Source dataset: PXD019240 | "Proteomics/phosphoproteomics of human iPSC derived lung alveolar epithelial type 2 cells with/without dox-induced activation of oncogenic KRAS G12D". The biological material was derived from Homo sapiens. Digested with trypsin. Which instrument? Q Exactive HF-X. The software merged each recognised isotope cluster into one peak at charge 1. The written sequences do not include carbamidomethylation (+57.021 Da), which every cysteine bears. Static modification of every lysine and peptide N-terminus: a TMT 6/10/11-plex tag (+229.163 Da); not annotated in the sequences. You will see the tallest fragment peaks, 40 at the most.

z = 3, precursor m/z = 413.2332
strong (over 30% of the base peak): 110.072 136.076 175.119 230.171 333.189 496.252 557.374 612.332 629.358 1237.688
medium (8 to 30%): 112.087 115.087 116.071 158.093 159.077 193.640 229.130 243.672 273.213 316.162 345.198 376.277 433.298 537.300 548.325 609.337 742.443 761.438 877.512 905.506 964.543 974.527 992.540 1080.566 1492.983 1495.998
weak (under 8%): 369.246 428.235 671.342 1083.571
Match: RQDLYSAR [0.99]
PTMs: only the fixed ones; Elemental formula: C50[13C]4H89N16[15N]O16; Monoisotopic mass: 1236.6778 Da; Explained intensity: 64%; Bond coverage: 6 of 7; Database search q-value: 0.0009; Protein's organism: Homo sapiens; Neutral mass: 1236.678 Da
Assignments: 112.087 = imm. R-NH3 | 136.076 = imm. Y | 158.093 = y1-NH3 | 159.077 = internal-SA | 175.119 = y1 | 193.640 = b1²⁺ | 229.130 = y2-NH3 | 230.171 = whole tag | 316.162 = y3-NH3 | 333.189 = y3 | 496.252 = y4 | 609.337 = y5 | 612.332 = b3-NH3 | 629.358 = b3 | 742.443 = b4 | 877.512 = a5 | 905.506 = b5 | 964.543 = a6 | 974.527 = b6-H2O | 992.540 = b6 | 1237.688 = prec